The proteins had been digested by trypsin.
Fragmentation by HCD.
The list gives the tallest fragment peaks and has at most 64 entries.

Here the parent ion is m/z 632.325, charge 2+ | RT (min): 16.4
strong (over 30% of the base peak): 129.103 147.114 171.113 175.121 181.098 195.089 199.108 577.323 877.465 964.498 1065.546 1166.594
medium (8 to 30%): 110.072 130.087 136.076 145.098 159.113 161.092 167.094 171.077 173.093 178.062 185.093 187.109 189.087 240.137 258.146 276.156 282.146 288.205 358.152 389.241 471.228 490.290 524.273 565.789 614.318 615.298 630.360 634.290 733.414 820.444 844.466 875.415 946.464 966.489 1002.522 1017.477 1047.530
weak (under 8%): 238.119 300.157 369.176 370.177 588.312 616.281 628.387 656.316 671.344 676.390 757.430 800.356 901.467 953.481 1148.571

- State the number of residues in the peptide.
  Residues: 13.

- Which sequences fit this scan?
  1. PTTSGSGVSTLEK | secure

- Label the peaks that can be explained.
  y1-H2O 129.103; y1-NH3 130.087; y1 147.114; VS-CO internal 159.113; TS-CO internal 161.092; TS-H2O internal 171.077; a2 171.113; b2-H2O 181.098; VS internal 187.109; TS internal 189.087; b2 199.108; y2-H2O 258.146; y2 276.156; b3-H2O 282.146; b3 300.157; b4-H2O 369.176; y3 389.241; y4 490.290; y11-H2O^2 524.273; y5 577.323; y6 676.390; y7 733.414; y8 820.444; b10 875.415; y9 877.465; y10 964.498; y11-H2O 1047.530; y11 1065.546; y12 1166.594

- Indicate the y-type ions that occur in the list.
  y1, y2, y3, y4, y5, y6, y7, y8, y9, y10, y11 and y12.

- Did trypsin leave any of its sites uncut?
  Zero missed sites.

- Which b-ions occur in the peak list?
  b2, b3 and b10.

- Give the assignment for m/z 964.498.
  The peak at m/z 964.498 is the ion y10, which here means the last 10 residues (SGSGVSTLEK), charge 1+.